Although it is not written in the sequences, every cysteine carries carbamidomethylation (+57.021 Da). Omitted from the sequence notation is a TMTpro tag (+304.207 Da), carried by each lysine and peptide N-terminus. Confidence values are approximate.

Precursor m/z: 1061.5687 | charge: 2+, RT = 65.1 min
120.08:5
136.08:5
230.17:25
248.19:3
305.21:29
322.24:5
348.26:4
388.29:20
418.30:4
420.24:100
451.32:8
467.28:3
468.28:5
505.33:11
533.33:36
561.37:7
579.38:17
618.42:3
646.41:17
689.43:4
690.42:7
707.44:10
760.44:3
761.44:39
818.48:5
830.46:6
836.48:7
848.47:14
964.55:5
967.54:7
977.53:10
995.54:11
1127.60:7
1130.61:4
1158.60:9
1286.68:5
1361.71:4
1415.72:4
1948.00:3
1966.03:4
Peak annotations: 579.38 = y2, 707.44 = y3, 836.48 = y4, 964.55 = y5, 1127.60 = y6, 1361.71 = y8, 420.24 = b1, 533.33 = b2, 646.41 = b3, 761.44 = b4, 848.47 = b5, 995.54 = b6, 1158.60 = b7, 561.37 = y2-H2O, 689.43 = y3-H2O, 690.42 = y3-NH3, 818.48 = y4-H2O, 830.46 = b5-H2O, 977.53 = b6-H2O, 505.33 = a2, 618.42 = a3, 967.54 = a6, 120.08 = immonium F, 136.08 = immonium Y, 305.21 = whole tag
Assignment: DIIDSFYQEQKQ
Posterior probability: 0.99
Elemental formula: C83[13C]14H150N18[15N]4O30; Theoretical neutral mass: 2121.1239 Da; Precursor error: -0.5 ppm; Source protein: Long-chain-fatty-acid--CoA ligase ACSBG1 (Acsbg1, Q924N5); Protein positions: 710-721; Precursor neutral mass: 2121.123 Da; Stretches of unproven order: K11-Q12

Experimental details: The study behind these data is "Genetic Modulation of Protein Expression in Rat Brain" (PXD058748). Sample source (organism): Rattus norvegicus. The sample: material: whole brain. Proteins were cut into peptides with trypsin. These are HCD spectra acquired on Orbitrap Fusion.